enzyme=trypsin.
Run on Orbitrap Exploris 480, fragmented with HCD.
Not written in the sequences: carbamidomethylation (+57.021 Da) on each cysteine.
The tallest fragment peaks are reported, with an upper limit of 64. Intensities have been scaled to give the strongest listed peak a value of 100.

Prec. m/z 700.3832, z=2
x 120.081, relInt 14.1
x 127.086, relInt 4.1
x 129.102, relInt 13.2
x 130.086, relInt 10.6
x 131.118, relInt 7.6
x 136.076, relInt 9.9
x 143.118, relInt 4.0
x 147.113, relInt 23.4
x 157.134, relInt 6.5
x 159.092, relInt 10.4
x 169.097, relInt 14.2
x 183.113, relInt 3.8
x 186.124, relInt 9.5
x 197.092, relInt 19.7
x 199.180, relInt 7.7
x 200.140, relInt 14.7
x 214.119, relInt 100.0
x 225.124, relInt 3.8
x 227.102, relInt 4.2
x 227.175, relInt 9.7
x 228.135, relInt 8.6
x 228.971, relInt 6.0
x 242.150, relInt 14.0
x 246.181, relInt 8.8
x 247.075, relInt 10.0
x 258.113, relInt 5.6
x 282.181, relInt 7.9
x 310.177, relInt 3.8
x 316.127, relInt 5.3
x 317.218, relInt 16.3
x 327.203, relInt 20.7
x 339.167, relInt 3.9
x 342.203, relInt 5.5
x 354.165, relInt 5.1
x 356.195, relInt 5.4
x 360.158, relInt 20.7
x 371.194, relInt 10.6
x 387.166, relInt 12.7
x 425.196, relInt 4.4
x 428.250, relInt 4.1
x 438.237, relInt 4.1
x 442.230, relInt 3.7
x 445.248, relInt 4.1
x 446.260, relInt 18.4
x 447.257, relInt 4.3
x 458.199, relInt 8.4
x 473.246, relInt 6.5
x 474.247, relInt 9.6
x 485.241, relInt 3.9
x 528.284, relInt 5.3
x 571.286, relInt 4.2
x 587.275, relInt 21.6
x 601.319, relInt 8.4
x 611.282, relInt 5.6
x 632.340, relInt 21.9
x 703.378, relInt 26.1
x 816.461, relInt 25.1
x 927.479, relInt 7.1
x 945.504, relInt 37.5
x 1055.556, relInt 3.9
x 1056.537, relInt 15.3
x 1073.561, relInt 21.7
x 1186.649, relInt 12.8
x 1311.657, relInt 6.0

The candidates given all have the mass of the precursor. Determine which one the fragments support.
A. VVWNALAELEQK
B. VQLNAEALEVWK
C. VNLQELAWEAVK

The answer is VNLQELAWEAVK, option C.

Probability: 99%
Fragment matches:
mz,ion
214.12,b2
945.50,y8
703.38,y6
816.46,y7
147.11,y1
632.34,y5
1073.56,y9
327.20,b3
197.09,b2-NH3
446.26,y4
317.22,y3
1056.54,y9-NH3
200.14,internal-NL-CO
242.15,internal-LQ
129.10,y1-H2O
1186.65,y10
387.17,internal-AWE
130.09,y1-NH3
371.19,internal-LQE
159.09,W immonium
186.12,a2
246.18,y2
228.14,internal-NL
356.20,internal-NLQ
528.28,y9-H2O²⁺
316.13,internal-WE
428.25,y4-H2O
438.24,b4-NH3
1055.56,y9-H2O
310.18,b3-NH3
442.23,internal-QELA